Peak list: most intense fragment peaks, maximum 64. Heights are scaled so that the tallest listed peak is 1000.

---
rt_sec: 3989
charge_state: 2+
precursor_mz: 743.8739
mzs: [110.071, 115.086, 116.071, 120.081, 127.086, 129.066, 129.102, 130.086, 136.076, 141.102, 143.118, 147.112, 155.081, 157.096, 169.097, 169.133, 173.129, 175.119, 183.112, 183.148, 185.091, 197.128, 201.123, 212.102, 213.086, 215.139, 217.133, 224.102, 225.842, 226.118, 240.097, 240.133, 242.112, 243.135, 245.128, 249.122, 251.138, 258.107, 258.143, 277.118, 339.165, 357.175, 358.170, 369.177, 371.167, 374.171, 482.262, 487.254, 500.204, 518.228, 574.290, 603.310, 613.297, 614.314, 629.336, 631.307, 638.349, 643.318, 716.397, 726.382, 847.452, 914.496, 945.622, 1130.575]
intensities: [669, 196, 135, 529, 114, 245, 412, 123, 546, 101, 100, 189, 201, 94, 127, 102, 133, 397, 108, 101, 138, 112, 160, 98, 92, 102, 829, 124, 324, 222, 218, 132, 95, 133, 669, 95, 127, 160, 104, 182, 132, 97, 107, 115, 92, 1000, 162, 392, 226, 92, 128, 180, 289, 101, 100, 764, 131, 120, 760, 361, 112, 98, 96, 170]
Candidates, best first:
#1 EQVSEYLGVTSFK, 85%
PTMs: none
Chemical formula: C67H103N15O23
Theoretical neutral mass: 1485.7351 Da
Precursor error: -1.3 ppm
Bonds covered: 6 of 12
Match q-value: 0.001
From protein: PHD finger protein 10 (PHF10, Q8WUB8)
Neutral mass: 1485.733 Da
Cleavage: one end was not made by the enzyme
Assigned peaks:
m/z 147.112: y1 +K
m/z 482.262: y4 +TSF
m/z 638.349: y6 +GV
m/z 914.496: y8 +YL
m/z 1130.575: y10 +SE
m/z 258.107: b2 +EQ
m/z 357.175: b3 +V
m/z 129.102: y1-H2O
m/z 130.086: y1-NH3
m/z 240.097: b2-H2O
m/z 339.165: b3-H2O
m/z 120.081: imm(F)
m/z 136.076: imm(Y)

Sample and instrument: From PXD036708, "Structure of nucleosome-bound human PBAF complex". organism=Homo sapiens. Sample details: strain: Expi293F; material: purified recombinant PBAF complex bound to acetylated nucleosome; treatment: DSS cross-linking with ADP-BeF3. The peptides come from proteins digested with trypsin. Instrument used: Q Exactive. Fragmentation used: HCD.